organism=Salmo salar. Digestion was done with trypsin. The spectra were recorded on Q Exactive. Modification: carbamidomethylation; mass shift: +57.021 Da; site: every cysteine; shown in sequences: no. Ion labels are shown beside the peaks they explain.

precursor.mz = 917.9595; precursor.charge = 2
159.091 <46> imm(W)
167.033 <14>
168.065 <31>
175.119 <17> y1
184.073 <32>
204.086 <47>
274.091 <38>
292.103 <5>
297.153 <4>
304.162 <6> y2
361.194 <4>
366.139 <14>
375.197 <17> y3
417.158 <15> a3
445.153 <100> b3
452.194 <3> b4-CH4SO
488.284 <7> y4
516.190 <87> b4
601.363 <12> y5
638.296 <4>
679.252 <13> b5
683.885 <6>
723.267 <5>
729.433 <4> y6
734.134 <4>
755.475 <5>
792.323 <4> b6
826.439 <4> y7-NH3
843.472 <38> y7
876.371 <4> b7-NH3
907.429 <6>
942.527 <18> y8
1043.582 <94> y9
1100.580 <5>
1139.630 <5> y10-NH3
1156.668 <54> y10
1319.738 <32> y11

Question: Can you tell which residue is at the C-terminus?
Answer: R = arginine.

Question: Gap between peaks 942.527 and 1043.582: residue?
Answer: A residue mass of 101.048, that of threonine (T), matches the observed gap of 101.055.

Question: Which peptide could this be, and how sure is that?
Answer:
#1 [-17.0265]-QM[+15.9949]WAYITVNQLLAER [very high, 98%]